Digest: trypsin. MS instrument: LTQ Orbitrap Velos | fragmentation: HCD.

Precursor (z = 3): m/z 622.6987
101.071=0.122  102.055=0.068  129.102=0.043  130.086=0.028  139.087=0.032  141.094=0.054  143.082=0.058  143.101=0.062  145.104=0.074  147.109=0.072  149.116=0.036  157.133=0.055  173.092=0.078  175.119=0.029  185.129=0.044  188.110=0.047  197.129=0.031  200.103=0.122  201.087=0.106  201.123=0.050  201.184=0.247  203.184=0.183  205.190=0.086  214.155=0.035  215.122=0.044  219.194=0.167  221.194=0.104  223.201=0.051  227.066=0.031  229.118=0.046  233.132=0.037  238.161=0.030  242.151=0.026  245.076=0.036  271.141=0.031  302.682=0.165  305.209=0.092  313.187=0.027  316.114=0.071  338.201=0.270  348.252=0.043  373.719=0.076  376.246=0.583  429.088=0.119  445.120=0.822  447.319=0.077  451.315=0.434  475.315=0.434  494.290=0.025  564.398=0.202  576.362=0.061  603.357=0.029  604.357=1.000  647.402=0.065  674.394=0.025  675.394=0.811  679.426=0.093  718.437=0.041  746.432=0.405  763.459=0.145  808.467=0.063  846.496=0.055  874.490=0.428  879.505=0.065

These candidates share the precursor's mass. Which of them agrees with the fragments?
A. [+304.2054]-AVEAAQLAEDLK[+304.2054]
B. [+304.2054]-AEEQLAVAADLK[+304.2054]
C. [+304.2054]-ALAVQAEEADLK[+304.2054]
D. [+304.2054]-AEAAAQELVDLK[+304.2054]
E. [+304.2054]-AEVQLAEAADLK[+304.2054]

Candidate A: [+304.2054]-AVEAAQLAEDLK[+304.2054].

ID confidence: secure, 99%
Identified fragments: {"101.071": "immonium Q", "102.055": "immonium E", "143.082": "int AA", "157.133": "int LA-CO", "173.092": "int EA-CO", "185.129": "int LA", "200.103": "int AQ", "201.087": "int EA", "201.123": "int VE-CO", "214.155": "int QL-CO", "227.066": "int ED-H2O", "229.118": "int VE", "242.151": "int QL", "245.076": "int ED", "271.141": "int AAQ", "305.209": "whole tag", "313.187": "int AQL", "316.114": "int AED", "348.252": "a_1", "376.246": "b_1", "447.319": "a_2", "451.315": "y_1", "475.315": "b_2", "564.398": "y_2", "576.362": "a_3", "604.357": "b_3", "647.402": "a_4", "675.394": "b_4", "679.426": "y_3", "718.437": "a_5", "746.432": "b_5", "808.467": "y_4", "846.496": "a_6", "874.490": "b_6", "879.505": "y_5"}